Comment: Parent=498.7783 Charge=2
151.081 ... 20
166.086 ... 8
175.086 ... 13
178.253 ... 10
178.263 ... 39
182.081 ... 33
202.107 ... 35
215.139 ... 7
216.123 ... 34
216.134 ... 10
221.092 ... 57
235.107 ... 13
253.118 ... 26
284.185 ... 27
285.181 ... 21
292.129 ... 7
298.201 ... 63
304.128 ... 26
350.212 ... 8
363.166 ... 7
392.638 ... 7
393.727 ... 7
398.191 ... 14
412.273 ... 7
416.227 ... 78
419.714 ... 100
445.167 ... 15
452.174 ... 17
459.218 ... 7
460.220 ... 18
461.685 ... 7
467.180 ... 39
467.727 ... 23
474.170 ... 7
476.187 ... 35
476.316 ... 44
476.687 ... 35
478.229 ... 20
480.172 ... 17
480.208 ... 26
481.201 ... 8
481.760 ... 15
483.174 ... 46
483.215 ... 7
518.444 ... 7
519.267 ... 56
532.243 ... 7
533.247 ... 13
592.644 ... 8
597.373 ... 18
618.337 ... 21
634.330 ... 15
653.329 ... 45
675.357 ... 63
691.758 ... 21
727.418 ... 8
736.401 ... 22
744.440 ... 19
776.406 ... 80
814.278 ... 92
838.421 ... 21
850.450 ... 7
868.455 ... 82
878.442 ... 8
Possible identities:
1) KSKPGVFSF	0.90
Modifications: none
Elemental formula: C48H73N11O12
Mass error: -2.0 ppm
Bond coverage: 6 of 8
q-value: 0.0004
Neutral mass: 995.542 Da
Order not shown by the fragments: P4-V6
Fragment ions:
y8 868.455
y6 653.329
y2 253.118
b7 744.440
b6 597.373
y2-H2O 235.107
b2 216.134
b7-NH3 727.418
y1 166.086
y8-H2O 850.450

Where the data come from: Sampled organism(s): Homo sapiens. Conditions of this sample: material: brain tumor tissue; clinical group: medulloblastoma; extract: HLA class I immunoprecipitation (W6/32). The peptides went into the measurement without being digested by a protease. Recorded with CID fragmentation (instrument: Orbitrap Fusion Lumos).